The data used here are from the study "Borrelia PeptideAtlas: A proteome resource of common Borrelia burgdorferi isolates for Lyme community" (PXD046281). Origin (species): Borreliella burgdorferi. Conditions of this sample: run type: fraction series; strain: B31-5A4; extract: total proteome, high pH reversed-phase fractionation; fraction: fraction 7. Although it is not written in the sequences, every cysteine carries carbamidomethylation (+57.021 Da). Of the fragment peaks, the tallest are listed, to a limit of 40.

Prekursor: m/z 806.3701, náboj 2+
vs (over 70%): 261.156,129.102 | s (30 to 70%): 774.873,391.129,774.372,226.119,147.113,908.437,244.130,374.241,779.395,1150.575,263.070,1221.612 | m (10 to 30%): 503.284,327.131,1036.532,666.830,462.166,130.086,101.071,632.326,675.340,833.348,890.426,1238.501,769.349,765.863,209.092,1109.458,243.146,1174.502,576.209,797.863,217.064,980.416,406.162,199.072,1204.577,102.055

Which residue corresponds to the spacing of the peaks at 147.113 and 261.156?
Taking the difference yields 114.043, in agreement with asparagine (N), residue mass 114.043.

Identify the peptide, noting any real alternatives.
#1 M(+15.99)DQANKEFEELNK - firm

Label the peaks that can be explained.
147.113 = y1 +K | 261.156 = y2 +N | 374.241 = y3 +L | 503.284 = y4 +E | 632.326 = y5 +E | 779.395 = y6 +F | 908.437 = y7 +E | 1036.532 = y8 +K | 1150.575 = y9 +N | 1221.612 = y10 +A | 675.340 = y11^2 +Q | 263.070 = b2 +M(+15.99)D | 391.129 = b3 +Q | 462.166 = b4 +A | 576.209 = b5 +N | 833.348 = b7 +KE | 980.416 = b8 +F | 1109.458 = b9 +E | 1238.501 = b10 +E | 129.102 = y1-18 | 130.086 = y1-17 | 243.146 = y2-18 | 244.130 = y2-17 | 890.426 = y7-18 | 1204.577 = y10-17 | 666.830 = y11-17^2 | 199.072 = b2-64 | 327.131 = b3-64 | 769.349 = b7-64 | 1174.502 = b10-64 | 774.372 = precursor-64^2 | 797.863 = precursor-17^2 | 406.162 = int. EFE | 101.071 = immonium Q | 102.055 = immonium E | 774.873 = precursor-64^2 13C

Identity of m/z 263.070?
mz=263.070; ion=b2; description=the first 2 residues (MD), charge 1+

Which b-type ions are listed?
b2, b3, b4, b5, b7, b8, b9 and b10.

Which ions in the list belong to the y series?
y1, y2, y3, y4, y5, y6, y7, y8, y9, y10 and y11.